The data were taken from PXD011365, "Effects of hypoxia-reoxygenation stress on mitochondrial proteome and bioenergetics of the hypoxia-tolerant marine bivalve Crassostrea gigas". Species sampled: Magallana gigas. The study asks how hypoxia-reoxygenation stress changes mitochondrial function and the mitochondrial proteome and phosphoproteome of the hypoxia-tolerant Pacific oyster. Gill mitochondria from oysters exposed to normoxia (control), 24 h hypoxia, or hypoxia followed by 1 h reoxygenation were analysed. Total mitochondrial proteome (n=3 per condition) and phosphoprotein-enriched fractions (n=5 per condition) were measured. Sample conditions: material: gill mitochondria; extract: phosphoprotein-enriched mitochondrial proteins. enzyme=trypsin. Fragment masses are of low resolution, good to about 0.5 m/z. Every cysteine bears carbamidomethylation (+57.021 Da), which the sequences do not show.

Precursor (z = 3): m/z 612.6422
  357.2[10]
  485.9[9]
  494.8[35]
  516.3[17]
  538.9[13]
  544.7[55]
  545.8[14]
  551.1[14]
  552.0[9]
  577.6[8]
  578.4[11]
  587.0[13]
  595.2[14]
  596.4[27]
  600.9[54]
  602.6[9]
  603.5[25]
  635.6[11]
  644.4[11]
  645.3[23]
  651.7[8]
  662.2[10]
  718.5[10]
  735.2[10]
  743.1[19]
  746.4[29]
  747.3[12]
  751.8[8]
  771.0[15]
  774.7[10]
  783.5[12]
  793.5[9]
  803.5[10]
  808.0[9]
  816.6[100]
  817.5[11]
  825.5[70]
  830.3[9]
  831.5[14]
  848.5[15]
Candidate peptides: {"SVFSQDALNQTEEVLR": "near certain"}
Mods: none
Calculated monoisotopic mass: 1834.9061 Da
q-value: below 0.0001
Source protein: DZIP3-like HEPN domain-containing protein (A0A8W8JSV1)
Location: 505-520
Residues whose order the peaks leave open: S1-V2, S4-Q5, N9-Q10, E13-L15
Annotation: y4 at 516.3; y5 at 645.3; y6 at 746.4; y8++ at 494.8; y10++ at 587.0; y11++ at 644.4; y13++ at 751.8; y14++ at 825.5; b7 at 735.2; b8 at 848.5; b11++ at 596.4; b15++ at 831.5; y14-H2O++ at 816.6; b12-H2O++ at 651.7; y6 13C at 747.3